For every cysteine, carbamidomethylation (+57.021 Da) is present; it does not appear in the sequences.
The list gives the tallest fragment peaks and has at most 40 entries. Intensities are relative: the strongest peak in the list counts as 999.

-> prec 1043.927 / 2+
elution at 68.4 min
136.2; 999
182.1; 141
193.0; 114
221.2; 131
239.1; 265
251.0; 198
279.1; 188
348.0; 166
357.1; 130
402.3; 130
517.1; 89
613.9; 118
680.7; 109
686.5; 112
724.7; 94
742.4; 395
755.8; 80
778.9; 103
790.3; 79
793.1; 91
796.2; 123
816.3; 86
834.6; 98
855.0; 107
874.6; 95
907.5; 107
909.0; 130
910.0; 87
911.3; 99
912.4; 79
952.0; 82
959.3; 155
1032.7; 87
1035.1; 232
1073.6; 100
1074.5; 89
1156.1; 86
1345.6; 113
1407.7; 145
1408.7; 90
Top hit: DSYYGRPAYGGGYYDYGY (prob. 0.90)
Elemental formula: C98H119N21O31; Monoisotopic mass: 2085.8381 Da; Explained intensity: 46%; Bond coverage: 6 of 17; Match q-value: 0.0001; Protein: Transmembrane protein (BK022_02320, A0A1S1P9T5); Protein's organism: Methylorubrum extorquens
Fragment ions: imm Y at 136.2, y1 at 182.1, y2-H2O at 221.2, y2 at 239.1, y3 at 402.3, b6 at 742.4, precursor-H2O++ at 1035.1, b9 at 1073.6, y12 at 1345.6, b13 at 1407.7, b13 13C at 1408.7

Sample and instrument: Species of origin: Methylorubrum extorquens PA1. Protein digestion was performed with trypsin. The instrument was Orbitrap Fusion, and the fragmentation method was HCD. Fragment m/z values are accurate only to about 0.5.